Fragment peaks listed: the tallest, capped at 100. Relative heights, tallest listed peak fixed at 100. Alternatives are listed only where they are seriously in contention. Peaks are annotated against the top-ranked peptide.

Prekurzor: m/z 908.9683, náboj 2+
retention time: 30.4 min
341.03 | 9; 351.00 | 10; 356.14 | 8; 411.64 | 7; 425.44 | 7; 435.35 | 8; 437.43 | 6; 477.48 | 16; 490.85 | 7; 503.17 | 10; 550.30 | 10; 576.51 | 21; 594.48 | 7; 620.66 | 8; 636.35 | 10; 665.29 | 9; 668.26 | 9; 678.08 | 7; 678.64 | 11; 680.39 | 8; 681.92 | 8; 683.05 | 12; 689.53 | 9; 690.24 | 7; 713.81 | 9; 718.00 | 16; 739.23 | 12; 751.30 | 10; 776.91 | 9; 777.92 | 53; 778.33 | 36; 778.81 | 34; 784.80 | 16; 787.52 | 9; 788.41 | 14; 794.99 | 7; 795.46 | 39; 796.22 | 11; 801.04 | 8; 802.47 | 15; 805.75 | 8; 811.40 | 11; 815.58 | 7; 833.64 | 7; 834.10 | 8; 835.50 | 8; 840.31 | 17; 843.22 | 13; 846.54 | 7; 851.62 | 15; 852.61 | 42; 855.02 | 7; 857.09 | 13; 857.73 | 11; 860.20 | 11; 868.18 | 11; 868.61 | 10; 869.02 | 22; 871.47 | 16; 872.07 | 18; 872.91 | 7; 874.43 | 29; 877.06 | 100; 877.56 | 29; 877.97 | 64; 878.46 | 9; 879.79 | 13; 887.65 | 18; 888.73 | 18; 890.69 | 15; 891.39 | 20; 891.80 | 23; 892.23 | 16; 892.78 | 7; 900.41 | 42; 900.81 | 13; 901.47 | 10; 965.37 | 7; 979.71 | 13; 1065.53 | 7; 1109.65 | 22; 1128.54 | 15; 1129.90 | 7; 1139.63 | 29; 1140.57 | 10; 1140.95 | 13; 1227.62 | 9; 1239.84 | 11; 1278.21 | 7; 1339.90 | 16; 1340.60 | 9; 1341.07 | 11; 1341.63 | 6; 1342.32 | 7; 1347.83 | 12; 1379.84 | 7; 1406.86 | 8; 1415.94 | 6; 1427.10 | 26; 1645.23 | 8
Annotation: 477.48 is y5 | 576.51 is y6 | 689.53 is y7 | 788.41 is y8 | 887.65 is y9 | 1139.63 is y11 | 1339.90 is y13 | 1427.10 is y14 | 777.92 is y15++ | 835.50 is y16++ | 678.64 is b6 | 815.58 is b7 | 1128.54 is b10 | 1379.84 is b13-H2O | 787.52 is a7 | 900.41 is parent-H2O++ | 1140.57 is y11 M+1
Suggested sequence: M(+15.99)DKSTVHDVVLVGGSTR
Reliability: very high
Runners-up: none
Calculated monoisotopic mass: 1815.9149 Da
Matched intensity: 21%
Bond coverage: 11 of 16
Observed mass: 1815.922 Da
Order not shown by the fragments: T5-V6, G13-R17

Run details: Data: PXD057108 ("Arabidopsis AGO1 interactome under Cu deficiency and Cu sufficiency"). Taxonomy: Arabidopsis thaliana. The sample: strain: Col-0; material: seedlings; time: 12 days growth; extract: Strep-Tactin affinity purification of TST-AGO1 complexes. The proteins were cleaved with trypsin. The peptide ions were fragmented by CID; the mass spectrometer was Orbitrap Fusion. Fragment masses are of low resolution, good to about 0.5 m/z.